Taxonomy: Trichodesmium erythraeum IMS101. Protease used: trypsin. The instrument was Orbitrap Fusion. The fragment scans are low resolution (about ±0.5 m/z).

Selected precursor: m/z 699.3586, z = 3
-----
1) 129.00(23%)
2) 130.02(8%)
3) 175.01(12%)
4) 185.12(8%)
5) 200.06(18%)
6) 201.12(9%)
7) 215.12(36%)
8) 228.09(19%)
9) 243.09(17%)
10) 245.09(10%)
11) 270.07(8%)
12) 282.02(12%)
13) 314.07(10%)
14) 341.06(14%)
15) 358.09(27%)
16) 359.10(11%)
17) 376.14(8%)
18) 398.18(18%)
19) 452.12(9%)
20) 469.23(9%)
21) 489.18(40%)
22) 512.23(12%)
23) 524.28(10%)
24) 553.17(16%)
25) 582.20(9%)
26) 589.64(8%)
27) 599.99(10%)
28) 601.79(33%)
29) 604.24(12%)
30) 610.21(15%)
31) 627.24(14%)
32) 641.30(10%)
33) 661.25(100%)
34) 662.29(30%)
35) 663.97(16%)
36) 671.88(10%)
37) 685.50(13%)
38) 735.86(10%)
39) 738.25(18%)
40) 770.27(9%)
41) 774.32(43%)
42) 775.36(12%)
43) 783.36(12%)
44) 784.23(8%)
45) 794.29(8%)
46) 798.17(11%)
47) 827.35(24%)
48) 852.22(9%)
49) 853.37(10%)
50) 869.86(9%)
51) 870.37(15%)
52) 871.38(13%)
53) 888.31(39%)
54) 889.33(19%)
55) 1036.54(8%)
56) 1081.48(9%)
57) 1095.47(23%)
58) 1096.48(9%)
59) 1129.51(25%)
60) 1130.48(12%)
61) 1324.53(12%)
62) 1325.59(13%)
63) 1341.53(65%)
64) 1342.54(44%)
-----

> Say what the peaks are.
175.01 y1, 215.12 a2, 243.09 b2, 245.09 y2-NH3 or y4++, 358.09 b3, 376.14 y3, 489.18 y4, 604.24 y5, 627.24 b6, 661.25 y6, 662.29 y6 13C, 735.86 y14++, 774.32 y7, 775.36 y7 13C, 869.86 y17++, 888.31 y8, 889.33 y8 13C, 1095.47 b11, 1096.48 b11 13C, 1129.51 y11, 1130.48 y11 13C, 1324.53 y13-NH3, 1341.53 y13, 1342.54 y13 13C

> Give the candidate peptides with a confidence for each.
LEDPTAKPDGAINLGDLNSR
Assignment confidence: firm

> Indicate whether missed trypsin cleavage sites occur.
No, none.

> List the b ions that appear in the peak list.
b2, b3, b6 and b11.

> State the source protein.
Peptidase-like (Tery_1974, Q113U9), residues 630 to 649.

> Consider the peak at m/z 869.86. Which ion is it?
The peak at m/z 869.86 comes from y17++, that is, the last 17 residues (PTAKPDGAINLGDLNSR), charge 2+.